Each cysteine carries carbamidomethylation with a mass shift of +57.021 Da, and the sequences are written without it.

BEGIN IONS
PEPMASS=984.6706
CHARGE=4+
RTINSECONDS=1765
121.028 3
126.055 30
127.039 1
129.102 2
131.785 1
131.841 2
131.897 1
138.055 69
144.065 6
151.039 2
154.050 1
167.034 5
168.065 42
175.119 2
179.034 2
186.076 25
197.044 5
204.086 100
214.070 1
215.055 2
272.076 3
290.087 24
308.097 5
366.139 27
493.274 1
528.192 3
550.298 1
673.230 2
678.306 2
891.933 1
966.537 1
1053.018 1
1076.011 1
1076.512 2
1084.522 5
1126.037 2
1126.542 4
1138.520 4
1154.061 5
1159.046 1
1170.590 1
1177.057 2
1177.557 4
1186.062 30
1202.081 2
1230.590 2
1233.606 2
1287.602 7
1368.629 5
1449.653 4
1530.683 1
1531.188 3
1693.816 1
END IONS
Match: not identified
Precursor neutral mass: 3934.653 Da

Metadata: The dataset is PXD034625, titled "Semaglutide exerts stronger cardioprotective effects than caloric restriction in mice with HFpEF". Organism: Mus musculus. Proteins from plasma digested with trypsin, peptides fractionated offline (Dionex Ultimate 3000), separated by Easy-nLC 1200 and measured on Orbitrap Exploris 480 or Q Exactive HF; DDA library runs, DIA for samples. The protein sample was treated with trypsin for digestion. Spectra were acquired by HCD fragmentation.